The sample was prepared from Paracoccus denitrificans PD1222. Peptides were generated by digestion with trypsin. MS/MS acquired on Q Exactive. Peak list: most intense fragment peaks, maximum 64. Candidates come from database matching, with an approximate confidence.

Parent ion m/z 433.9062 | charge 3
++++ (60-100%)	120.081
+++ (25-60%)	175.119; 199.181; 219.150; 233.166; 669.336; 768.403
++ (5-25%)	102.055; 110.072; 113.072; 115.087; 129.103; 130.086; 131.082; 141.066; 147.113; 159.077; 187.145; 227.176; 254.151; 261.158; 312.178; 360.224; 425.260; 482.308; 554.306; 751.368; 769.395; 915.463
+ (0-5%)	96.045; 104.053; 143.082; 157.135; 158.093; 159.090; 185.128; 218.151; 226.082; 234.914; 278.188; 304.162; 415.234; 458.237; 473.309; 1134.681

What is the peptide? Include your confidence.
GTLLFVDEIHR
Confidence in the match: 99%

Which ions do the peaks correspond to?
175.119 y(1) | 312.178 y(2) | 425.260 y(3) | 554.306 y(4) | 669.336 y(5) | 768.403 y(6) | 915.463 y(7) | 458.237 y(7) 2+ | 159.077 b(2) | 158.093 y(1)-NH3 | 751.368 y(6)-NH3 | 141.066 b(2)-H2O | 254.151 b(3)-H2O | 131.082 a(2) | 199.181 int. LL-CO | 227.176 int. LL | 233.166 int. LF-CO | 261.158 int. LF | 473.309 int. LLFV | 102.055 E immonium | 110.072 H immonium | 120.081 F immonium

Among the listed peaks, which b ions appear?
b2.

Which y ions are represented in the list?
y1, y2, y3, y4, y5, y6 and y7.